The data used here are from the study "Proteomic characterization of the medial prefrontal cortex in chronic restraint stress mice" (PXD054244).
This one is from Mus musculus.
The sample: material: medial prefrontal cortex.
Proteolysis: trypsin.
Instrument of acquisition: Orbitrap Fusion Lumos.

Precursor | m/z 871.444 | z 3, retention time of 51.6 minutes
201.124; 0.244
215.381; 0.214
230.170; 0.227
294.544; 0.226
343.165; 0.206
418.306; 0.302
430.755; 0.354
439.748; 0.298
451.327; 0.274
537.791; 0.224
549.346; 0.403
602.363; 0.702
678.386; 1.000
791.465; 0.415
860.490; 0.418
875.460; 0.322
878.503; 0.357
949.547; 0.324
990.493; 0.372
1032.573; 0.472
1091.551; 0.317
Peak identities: internal LS = 201.12, internal VEN = 343.17, b1 = 418.31, b2 = 549.35, y6 = 602.36, b3 = 678.39, b4 = 791.47, b5-H2O = 860.49, y9 = 875.46, b5 = 878.50, b6 = 949.55, y10 = 990.49, b7-H2O = 1032.57, y11 = 1091.55
Candidate: [TMTpro]-LMELSATVENETDTGDAGVSLR (90%)
Molecular formula: C102[13C]7H183N27[15N]2O42S
Theoretical neutral mass: 2611.2972 Da
Matched intensity: 76%
Backbone bonds with an ion: 10 of 21
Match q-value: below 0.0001
Neutral mass: 2611.310 Da
Residues whose order the peaks leave open: T7-E11, T14-D16, A17-R22